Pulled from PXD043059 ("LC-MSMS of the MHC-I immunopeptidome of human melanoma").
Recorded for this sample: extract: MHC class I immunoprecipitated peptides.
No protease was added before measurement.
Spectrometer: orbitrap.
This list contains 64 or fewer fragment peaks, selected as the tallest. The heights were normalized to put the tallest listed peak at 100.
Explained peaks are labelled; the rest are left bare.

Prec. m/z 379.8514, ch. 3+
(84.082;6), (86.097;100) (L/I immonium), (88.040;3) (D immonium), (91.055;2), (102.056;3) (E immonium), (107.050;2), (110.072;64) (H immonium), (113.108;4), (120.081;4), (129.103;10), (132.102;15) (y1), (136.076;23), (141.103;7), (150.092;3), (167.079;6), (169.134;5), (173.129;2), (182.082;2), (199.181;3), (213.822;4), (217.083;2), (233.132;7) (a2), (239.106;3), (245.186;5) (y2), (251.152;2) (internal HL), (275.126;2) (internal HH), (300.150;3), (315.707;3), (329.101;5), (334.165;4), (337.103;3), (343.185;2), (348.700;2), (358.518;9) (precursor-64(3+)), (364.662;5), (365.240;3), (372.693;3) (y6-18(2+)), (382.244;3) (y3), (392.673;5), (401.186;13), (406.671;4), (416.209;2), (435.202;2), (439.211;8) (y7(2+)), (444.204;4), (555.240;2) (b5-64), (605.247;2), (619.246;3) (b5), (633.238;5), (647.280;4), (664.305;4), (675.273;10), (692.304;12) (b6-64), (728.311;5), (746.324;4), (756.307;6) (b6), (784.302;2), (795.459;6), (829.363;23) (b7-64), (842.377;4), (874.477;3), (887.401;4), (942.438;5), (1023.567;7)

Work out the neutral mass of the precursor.
The expression (m/z − 1.00728) × 3 evaluates to 1136.532 Da.

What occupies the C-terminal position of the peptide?
L/I (leucine or isoleucine).

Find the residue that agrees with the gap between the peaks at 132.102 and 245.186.
Gap 113.084: leucine or isoleucine (L/I), residue mass 113.084.

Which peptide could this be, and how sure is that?
* M[Oxidation]LDENHHLI, 0.99

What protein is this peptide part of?
Calcium-responsive transactivator (SS18L1, O75177), residues 24 to 32.

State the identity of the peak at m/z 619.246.
The peak at m/z 619.246 comes from b5, that is, the first 5 residues (MLDEN), charge 1+.

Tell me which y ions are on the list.
y1, y2, y3 and y7.